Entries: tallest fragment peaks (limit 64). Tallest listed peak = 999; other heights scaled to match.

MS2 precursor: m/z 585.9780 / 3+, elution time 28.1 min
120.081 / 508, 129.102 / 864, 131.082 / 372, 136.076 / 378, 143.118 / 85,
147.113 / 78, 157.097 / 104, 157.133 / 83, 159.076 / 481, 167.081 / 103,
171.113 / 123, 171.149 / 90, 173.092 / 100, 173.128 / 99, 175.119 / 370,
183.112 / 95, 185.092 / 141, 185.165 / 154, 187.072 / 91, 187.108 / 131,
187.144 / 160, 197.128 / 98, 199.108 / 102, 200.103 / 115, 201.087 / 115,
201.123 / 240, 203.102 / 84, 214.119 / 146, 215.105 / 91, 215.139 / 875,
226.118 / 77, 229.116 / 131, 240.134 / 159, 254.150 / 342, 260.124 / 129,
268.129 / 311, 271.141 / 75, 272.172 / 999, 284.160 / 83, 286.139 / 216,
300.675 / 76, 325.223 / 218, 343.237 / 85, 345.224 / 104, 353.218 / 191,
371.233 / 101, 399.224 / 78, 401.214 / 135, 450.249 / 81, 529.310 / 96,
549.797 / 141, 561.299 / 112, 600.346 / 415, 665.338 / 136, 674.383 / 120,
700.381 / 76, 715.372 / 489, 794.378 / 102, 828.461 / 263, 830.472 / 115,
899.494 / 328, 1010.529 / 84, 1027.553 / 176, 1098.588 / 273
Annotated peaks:
175.119 y1
272.172 y2
401.214 y3
529.310 y4
600.346 y5
300.675 y5 2+
715.372 y6
828.461 y7
899.494 y8
450.249 y8 2+
1027.553 y9
1098.588 y10
549.797 y10 2+
700.381 y13 2+
159.076 b2
260.124 b3
1010.529 y9-NH3
131.082 a2
268.129 internal TPS-H2O
271.141 internal AQA
286.139 internal TPS
399.224 internal PSTI
Proposed peptide: SATPSTIAQAIDAKEPR
Probability: 0.99
Backbone bonds with an ion: 13 of 16 | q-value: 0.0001 | Cleavage: one end was not made by the enzyme

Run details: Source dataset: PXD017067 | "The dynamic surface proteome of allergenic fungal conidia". The sample: organism: Alternaria alternata; material: resting conidia. The enzyme used for digestion was trypsin. Mass spectrometer: Q Exactive.